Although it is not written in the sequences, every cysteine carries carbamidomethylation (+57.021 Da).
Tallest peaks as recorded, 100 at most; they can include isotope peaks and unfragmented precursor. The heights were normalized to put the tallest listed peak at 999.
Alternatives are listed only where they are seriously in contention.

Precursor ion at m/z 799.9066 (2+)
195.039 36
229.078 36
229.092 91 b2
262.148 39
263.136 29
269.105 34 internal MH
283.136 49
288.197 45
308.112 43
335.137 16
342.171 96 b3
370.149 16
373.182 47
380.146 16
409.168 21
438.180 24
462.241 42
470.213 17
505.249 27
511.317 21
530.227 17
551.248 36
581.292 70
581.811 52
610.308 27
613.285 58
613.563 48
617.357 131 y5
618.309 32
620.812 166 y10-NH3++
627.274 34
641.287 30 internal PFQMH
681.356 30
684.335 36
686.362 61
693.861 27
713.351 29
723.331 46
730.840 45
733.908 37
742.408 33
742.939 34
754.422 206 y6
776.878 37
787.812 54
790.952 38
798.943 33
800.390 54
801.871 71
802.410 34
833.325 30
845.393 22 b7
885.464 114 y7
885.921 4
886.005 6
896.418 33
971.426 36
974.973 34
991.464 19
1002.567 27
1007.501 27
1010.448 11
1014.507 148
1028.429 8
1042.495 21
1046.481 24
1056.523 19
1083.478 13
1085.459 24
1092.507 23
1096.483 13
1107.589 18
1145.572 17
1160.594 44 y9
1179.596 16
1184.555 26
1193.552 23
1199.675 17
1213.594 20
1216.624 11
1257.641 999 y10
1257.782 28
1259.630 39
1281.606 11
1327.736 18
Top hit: NNIPFQMHTVELR
ID confidence: 99%
Modifications: none
Mass error: -3.0 ppm
Share of listed intensity explained: 45%
Cleavages seen: 6 of 12
Precursor neutral mass: 1597.799 Da

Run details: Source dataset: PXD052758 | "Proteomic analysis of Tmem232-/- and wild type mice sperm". The sample comes from Mus musculus. Sample conditions: material: sperm from caudal epididymis; time: 8 weeks old; multiplexed genotypes: Tmem232 knockout and wild type. Cleavage enzyme: trypsin. The mass spectrometer was timsTOF Pro. Fragments with a clear isotope pattern were recalculated as singly charged ions.